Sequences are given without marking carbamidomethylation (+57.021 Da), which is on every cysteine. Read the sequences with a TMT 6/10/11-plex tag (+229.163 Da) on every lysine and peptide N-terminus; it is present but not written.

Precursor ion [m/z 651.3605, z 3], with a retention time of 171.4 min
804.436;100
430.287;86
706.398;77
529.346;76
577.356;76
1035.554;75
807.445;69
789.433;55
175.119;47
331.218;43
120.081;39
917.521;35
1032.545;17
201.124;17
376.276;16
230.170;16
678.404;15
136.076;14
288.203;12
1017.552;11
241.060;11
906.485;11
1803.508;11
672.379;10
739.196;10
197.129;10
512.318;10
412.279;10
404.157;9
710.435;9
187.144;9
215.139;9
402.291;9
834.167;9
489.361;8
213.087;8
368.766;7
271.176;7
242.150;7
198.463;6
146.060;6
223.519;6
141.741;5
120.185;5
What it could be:
1) TVFETLDIGW(diox)QLLR: 90%
Monoisotopic mass: 1951.0618 Da | Precursor mass error: -1.1 ppm | Explained intensity: 85% | Cleavages seen: 11 of 13 | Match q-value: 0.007 | Precursor neutral mass: 1951.060 Da | Residues whose order the peaks leave open: G9-W10, Q11-L12
Explained peaks: 175.119 is y(1) +R, 288.203 is y(2) +L, 529.346 is y(4) +QL, 804.436 is y(6) +GW(diox), 917.521 is y(7) +I, 1032.545 is y(8) +D, 331.218 is b(1) +T, 430.287 is b(2) +V, 577.356 is b(3) +F, 706.398 is b(4) +E, 807.445 is b(5) +T, 1035.554 is b(7) +LD, 271.176 is y(2)-NH3, 512.318 is y(4)-NH3, 412.279 is b(2)-H2O, 789.433 is b(5)-H2O, 1017.552 is b(7)-H2O, 402.291 is a(2), 678.404 is a(4), 187.144 is internal TL-CO, 197.129 is internal TL-H2O, 215.139 is internal TL, 242.150 is internal QL, 404.157 is internal GW(diox)Q, 120.081 is F immonium, 230.170 is intact tag

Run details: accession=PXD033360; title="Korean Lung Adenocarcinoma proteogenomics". The material is from Homo sapiens. The digestion used trypsin. Which instrument and fragmentation? Q Exactive and HCD.